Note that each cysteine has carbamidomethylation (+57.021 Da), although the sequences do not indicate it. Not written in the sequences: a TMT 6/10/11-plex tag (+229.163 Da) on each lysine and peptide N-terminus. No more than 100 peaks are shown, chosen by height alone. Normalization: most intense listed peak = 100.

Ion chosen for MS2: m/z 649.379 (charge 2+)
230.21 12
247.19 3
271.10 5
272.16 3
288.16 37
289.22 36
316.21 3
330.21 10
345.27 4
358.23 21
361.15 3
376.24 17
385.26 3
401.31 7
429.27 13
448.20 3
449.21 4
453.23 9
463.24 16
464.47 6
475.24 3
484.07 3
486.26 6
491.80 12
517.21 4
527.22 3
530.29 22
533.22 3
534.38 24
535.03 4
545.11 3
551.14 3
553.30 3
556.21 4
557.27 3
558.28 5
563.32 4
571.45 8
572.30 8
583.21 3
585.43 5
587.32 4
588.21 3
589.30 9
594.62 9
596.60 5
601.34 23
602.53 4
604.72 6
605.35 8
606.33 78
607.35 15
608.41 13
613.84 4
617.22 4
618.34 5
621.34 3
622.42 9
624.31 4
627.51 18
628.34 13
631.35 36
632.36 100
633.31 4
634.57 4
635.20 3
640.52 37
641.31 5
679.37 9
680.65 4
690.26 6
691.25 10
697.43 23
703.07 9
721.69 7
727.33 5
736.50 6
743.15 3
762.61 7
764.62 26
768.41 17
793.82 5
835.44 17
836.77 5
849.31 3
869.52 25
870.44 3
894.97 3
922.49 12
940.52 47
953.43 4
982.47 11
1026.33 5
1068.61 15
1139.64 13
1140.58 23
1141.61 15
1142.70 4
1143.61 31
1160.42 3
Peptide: QATAYASK - 99%
Chemical formula: C52[13C]8H98N12[15N]2O17
Explained intensity: 30%
Bonds covered: 7 of 7
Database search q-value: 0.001
Peptide ends: one end was not made by the enzyme
Order not fixed by the main ion series: none
What each peak is: 330.21 a1, 358.23 b1, 376.24 y1, 401.31 a2, 429.27 b2, 463.24 y2, 530.29 b3, 534.38 y3, 601.34 b4, 602.53 b4 isotope, 640.52 precursor-18^2, 679.37 y4-18, 697.43 y4, 768.41 y5, 835.44 b6, 869.52 y6, 870.44 y6 isotope, 922.49 b7, 940.52 y7

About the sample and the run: The sample was taken from Homo sapiens. Sample conditions: fraction: 2. The protein sample was treated with trypsin for digestion. MS instrument: Orbitrap Fusion Lumos | fragmentation: CID. The fragment scans are low resolution (about ±0.5 m/z).